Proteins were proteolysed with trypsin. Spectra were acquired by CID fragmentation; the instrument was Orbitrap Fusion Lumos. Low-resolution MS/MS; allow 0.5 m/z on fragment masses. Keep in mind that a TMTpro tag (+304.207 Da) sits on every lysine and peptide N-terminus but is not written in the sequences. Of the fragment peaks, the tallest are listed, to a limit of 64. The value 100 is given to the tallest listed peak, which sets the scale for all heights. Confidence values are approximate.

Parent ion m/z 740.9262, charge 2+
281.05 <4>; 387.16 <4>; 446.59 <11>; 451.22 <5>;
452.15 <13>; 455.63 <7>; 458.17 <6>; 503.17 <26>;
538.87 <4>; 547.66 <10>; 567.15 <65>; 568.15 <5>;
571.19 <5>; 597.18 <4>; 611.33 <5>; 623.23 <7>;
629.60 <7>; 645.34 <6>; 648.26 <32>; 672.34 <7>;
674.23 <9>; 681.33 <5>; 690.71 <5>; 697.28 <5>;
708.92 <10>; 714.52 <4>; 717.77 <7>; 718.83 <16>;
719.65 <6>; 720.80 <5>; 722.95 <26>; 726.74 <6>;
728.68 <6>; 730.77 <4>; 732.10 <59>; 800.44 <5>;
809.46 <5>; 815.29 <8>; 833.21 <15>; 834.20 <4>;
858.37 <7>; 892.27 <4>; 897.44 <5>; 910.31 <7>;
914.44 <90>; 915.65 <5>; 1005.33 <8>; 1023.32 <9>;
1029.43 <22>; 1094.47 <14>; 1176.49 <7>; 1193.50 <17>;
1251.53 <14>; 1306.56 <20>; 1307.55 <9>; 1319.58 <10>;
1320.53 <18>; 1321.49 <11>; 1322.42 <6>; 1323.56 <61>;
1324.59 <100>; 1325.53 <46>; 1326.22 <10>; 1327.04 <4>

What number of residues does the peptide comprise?
The peptide is 10 residues long.

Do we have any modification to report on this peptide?
Negative.

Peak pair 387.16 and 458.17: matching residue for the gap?
Subtraction gives 71.01, which matches the residue mass of alanine (A) (71.04).

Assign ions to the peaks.
- y_3, 387.16
- y_4, 458.17
- y_5, 571.19
- y_6, 672.34
- y_7, 800.44
- y_8, 914.44
- y_9, 1029.43
- b_1, 452.15
- b_2, 567.15
- b_3, 681.33
- b_5, 910.31
- b_6, 1023.32
- b_7, 1094.47
- b_8, 1193.50
- b_9, 1306.56
- y_8-NH3, 897.44
- b_5-H2O, 892.27
- b_6-H2O, 1005.33
- b_8-NH3, 1176.49
- p-H2O++, 732.10
- b_2 isotope, 568.15
- b_9 isotope, 1307.55

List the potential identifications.
FDNQTLAVLR
Match confidence: 0.99

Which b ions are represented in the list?
b1, b2, b3, b5, b6, b7, b8 and b9.